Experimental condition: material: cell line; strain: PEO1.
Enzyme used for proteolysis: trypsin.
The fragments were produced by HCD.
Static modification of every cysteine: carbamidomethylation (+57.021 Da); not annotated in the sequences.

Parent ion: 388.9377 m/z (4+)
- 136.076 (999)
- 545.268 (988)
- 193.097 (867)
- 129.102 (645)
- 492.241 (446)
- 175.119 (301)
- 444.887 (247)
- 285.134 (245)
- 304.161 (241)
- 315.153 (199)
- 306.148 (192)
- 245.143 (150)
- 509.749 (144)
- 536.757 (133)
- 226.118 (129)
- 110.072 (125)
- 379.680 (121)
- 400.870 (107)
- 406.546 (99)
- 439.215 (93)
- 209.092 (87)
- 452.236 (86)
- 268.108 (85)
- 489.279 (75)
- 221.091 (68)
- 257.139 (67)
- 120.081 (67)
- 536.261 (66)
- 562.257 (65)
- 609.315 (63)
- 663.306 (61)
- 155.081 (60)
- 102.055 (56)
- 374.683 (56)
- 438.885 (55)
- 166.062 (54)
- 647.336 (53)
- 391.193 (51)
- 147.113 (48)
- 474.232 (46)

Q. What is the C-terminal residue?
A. Arginine [R].

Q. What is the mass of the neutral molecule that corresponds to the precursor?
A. 1551.722 Da, the result of (m/z minus 1.00728) times 4.

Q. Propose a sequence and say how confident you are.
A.
1. GYDKADREEGKER [99%]

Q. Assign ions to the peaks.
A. imm. E 102.055, imm. Y 136.076, y1 175.119, a2 193.097, b2 221.091, y4++ 245.143, y2 304.161, y12++++ 374.683, y10+++ 406.546, y11+++ 444.887, y7++ 452.236, y4 489.279, y8++ 509.749, y9-H2O++ 536.261, y9-NH3++ 536.757, y9++ 545.268, y10++ 609.315